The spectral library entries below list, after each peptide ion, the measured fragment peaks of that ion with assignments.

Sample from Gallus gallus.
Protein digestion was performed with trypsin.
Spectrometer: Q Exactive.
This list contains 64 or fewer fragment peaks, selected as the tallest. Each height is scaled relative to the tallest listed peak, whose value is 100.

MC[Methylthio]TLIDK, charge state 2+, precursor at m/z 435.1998
101.077 | 12
104.053 | 100 = Imm-M
106.048 | 4
110.072 | 15
116.071 | 3
120.081 | 48
122.009 | 11
127.074 | 6
129.089 | 56
130.084 | 25
136.076 | 19
145.079 | 10
147.113 | 38 = y1
157.097 | 14
160.025 | 16
169.133 | 7
171.077 | 28
173.061 | 5
175.118 | 40
183.124 | 11
185.133 | 8
187.130 | 28
189.086 | 28
193.047 | 3
197.129 | 8
199.170 | 19
202.083 | 9
205.047 | 42
208.030 | 9
215.139 | 25
217.081 | 37
221.058 | 6
223.057 | 3
233.115 | 20
235.107 | 4
242.113 | 3
244.128 | 10 = y2-H2O
251.052 | 12
253.049 | 20 = a2
262.140 | 69 = y2
271.176 | 9
281.045 | 8 = b2
285.072 | 5
288.185 | 11
305.160 | 3
312.155 | 4
336.067 | 4
342.203 | 5 = int(LID)
346.128 | 33
359.121 | 3
364.128 | 17
368.113 | 8
375.221 | 39 = y3
418.244 | 6
458.260 | 18
488.311 | 12 = y4
518.306 | 10
584.268 | 27
589.355 | 22 = y5
606.344 | 6
655.306 | 62
690.346 | 4
738.352 | 29 = y6
770.332 | 19
Probability: 0.99

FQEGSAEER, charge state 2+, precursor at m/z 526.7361
101.071 | 7 = Imm-Q
103.055 | 2
110.071 | 3
115.087 | 1
117.066 | 1
120.081 | 100 = Imm-F
129.094 | 5
131.067 | 4
136.076 | 2
141.071 | 2
147.106 | 2
165.102 | 38
169.069 | 2
175.119 | 17 = y1
185.159 | 9
195.077 | 1
199.094 | 1
201.094 | 2
213.131 | 4
221.104 | 1
226.145 | 5
242.094 | 7
259.108 | 11 = b2-NH3
276.134 | 21 = b2
287.133 | 2 = y2-NH3
304.161 | 13 = y2
315.167 | 2
327.130 | 1
367.137 | 3
377.204 | 5
385.147 | 2
405.174 | 2 = b3
412.704 | 6
433.202 | 5 = y3
435.188 | 2
441.210 | 2
444.196 | 15
458.236 | 11
498.270 | 2
504.242 | 6 = y4
509.217 | 2
586.294 | 4
591.273 | 5 = y5
648.294 | 35 = y6
656.349 | 1
675.344 | 3
714.354 | 9
753.401 | 3
759.325 | 10 = y7-H2O
777.337 | 70 = y7
788.429 | 3
825.385 | 4
836.426 | 6
842.411 | 9
870.357 | 3
888.368 | 20 = y8-NH3
905.397 | 5 = y8
Probability: 0.99